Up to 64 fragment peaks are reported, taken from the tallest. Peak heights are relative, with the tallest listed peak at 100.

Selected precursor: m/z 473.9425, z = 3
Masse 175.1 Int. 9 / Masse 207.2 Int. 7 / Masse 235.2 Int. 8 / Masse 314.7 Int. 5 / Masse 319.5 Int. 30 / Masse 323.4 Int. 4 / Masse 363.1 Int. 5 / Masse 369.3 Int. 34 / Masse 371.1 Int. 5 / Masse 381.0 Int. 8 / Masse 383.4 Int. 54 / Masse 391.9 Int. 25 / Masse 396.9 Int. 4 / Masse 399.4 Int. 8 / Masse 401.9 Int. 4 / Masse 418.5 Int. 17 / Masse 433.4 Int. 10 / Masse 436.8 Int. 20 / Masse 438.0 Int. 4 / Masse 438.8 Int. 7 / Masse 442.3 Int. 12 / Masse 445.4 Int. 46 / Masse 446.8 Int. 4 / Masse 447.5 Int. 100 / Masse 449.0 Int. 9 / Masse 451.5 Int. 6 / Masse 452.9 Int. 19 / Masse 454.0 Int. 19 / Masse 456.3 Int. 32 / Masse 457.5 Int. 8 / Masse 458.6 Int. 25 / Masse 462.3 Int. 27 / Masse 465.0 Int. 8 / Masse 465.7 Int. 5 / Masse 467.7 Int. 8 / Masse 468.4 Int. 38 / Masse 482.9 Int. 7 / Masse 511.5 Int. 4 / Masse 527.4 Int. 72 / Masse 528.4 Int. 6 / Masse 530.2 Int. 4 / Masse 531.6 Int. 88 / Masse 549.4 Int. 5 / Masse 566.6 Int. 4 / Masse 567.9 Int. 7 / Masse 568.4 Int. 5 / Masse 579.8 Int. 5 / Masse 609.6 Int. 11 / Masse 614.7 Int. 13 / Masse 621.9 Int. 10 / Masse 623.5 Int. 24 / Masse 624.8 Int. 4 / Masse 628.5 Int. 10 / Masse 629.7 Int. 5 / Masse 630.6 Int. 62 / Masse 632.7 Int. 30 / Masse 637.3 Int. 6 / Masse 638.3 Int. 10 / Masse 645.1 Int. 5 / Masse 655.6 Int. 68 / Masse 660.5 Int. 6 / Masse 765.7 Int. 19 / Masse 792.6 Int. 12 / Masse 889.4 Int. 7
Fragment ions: 447.5 [b5^2+], 531.6 [b2], 527.4 [y5], 655.6 [y6], 383.4 [b4^2+], 445.4 [y8^2+], 468.4 [p-H2O^3+], 456.3 [y4], 319.5 [y6-H2O^2+], 623.5 [b9^2+], 765.7 [b4], 418.5 [b1], 614.7 [b9-H2O^2+], 792.6 [y7], 628.5 [b3], 399.4 [y3], 457.5 [y4 isotope], 482.9 [b6^2+], 528.4 [y5 isotope], 629.7 [b3 isotope], 396.9 [y7^2+], 511.5 [b7^2+]
Shortlist:
1) (+304.21)-LIPHQAGSHR (0.99)
Mods: a TMTpro tag on the N-terminus
Formula: C56[13C]7H103N19[15N]2O16
Calculated mass: 1418.8067 Da
Precursor mass error: -0.7 ppm
Explained intensity: 58%
Protein match: Gamma-crystallin C (Crygc, A3RLD5)
Order taken from the database: S8-H9

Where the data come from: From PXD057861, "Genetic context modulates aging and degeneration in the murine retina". The sample analysed here came from Mus musculus. Cleavage enzyme: trypsin. MS/MS on Orbitrap Eclipse, fragmentation by CID. Expect fragment mass errors of up to 0.5 m/z.